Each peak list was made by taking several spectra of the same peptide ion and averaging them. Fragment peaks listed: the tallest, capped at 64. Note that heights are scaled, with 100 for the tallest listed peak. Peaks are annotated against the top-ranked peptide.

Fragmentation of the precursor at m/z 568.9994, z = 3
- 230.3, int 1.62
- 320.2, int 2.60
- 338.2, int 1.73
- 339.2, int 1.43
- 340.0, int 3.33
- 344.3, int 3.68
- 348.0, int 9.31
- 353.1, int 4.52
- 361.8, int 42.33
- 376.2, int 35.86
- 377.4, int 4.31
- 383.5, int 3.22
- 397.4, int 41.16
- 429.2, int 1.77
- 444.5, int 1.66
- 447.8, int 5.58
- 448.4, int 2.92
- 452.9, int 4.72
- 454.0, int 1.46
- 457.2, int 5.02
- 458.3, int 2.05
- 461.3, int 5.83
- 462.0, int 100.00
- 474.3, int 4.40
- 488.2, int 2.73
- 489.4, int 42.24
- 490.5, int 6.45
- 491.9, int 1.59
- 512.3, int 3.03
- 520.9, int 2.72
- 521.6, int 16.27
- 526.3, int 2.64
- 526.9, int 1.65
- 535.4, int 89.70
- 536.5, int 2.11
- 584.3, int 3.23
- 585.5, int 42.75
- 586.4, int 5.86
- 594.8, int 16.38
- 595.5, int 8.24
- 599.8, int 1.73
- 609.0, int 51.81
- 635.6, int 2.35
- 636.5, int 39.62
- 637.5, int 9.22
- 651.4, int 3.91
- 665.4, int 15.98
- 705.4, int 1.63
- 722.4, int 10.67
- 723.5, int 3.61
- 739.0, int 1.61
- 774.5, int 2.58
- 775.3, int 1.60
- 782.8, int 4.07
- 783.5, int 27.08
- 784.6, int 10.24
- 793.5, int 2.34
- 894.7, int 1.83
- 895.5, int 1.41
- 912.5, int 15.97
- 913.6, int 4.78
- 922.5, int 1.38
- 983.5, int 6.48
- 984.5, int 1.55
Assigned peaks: y1 +K[+229.1629] (376.2), y2 +L (489.4), y3 +F (636.5), y4 +F (783.5), y5 +E (912.5), y6 +A (983.5), b1 +[+229.1629]-N (344.3), b2 +L (457.2), b3 +Q (585.5), b4 +H (722.4), b4^2 (361.8), b5 +A (793.5), b5^2 (397.4), b6 +E (922.5), b6^2 (462.0), b7^2 +F (535.4), b8^2 +F (609.0), b9^2 +L (665.4), y5-18^2 (447.8), b7-18^2 (526.3), y1 isotope (377.4), b2 isotope (458.3), y2 isotope (490.5), b3 isotope (586.4), y3 isotope (637.5), b4 isotope (723.5), y4 isotope (784.6), y5 isotope (913.6), y6 isotope (984.5)
Best candidate: [+229.1629]-NLQHAEFFLK[+229.1629], secure, 99%
Mods: a TMT 6/10/11-plex tag on the N-terminus and a TMT 6/10/11-plex tag on K10; Calculated monoisotopic mass: 1703.9765 Da; Intensity explained: 83%; Backbone bonds with an ion: 9 of 9; Residues whose order the peaks leave open: none

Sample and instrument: Organism(s): Zea mays. The data were collected using CID fragmentation. MS2 resolution: low (0.5 m/z tolerance).